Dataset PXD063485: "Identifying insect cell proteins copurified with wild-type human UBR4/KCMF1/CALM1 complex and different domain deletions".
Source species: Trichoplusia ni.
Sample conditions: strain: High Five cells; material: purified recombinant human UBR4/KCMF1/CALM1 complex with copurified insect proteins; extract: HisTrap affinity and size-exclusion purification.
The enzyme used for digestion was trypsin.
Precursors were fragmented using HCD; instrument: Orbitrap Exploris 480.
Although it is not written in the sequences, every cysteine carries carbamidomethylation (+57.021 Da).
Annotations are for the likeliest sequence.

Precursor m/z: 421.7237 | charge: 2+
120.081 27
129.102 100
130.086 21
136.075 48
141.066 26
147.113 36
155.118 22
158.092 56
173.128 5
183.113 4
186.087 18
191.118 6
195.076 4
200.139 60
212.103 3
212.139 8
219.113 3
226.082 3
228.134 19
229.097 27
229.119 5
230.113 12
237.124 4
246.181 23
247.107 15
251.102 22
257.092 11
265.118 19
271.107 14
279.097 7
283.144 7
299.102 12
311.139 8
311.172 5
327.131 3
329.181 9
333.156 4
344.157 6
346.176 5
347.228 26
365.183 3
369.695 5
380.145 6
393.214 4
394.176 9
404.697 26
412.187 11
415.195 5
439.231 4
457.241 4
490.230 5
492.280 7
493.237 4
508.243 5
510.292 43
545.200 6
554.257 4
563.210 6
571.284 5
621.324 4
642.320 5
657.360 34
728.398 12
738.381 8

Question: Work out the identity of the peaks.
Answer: 120.081: Imm-F | 129.102: y1-H2O | 130.086: y1-NH3 | 136.075: Imm-Y | 147.113: y1 | 158.092: a2 | 186.087: b2 | 246.181: y2 | 329.181: y5^2 | 333.156: b3 | 347.228: y3 | 394.176: internal-FYT-H2O | 412.187: internal-FYT | 492.280: y4-H2O | 510.292: y4 | 657.360: y5 | 728.398: y6

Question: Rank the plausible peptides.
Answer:
1. NAFYTVK - 0.99

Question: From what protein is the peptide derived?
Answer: Small ribosomal subunit protein mS31 (LOC113501796, A0A7E5WDV3), residues 321 to 327.

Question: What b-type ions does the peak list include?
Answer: b2 and b3.

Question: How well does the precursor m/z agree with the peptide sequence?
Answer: Taking 421.7240 as the calculated m/z, the error equals -0.7 ppm.

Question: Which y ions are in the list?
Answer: y1, y2, y3, y4, y5 and y6.